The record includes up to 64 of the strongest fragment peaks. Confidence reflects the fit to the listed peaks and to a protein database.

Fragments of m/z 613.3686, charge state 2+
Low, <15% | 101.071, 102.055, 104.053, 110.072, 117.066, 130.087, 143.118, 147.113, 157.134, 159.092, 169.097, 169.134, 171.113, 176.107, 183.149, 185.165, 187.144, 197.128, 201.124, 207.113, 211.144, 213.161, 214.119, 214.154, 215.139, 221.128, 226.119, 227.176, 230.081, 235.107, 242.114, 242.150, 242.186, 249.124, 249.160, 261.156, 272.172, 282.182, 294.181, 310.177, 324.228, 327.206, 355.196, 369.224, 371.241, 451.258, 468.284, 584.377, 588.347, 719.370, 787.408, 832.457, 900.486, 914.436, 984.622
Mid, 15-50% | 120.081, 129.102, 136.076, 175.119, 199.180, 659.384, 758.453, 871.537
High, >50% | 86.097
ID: (cam)-SPILVATAVAAR
Certainty: more likely than not
Observed mass: 1224.723 Da
Fragment matches:
86.097,imm(L/I)
659.384,y(7)
758.453,y(8)
871.537,y(9)
175.119,y(1)
242.114,b(2)
588.347,y(6)
984.622,y(10)
468.284,b(4)
355.196,b(3)
242.150,int AVA
324.228,int PIL
214.119,a(2)
327.206,a(3)
117.066,a(1)

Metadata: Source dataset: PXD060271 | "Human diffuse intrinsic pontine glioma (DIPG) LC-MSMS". The sample originates from Homo sapiens. Digestion protease: trypsin. MS instrument: Q Exactive HF | fragmentation: HCD.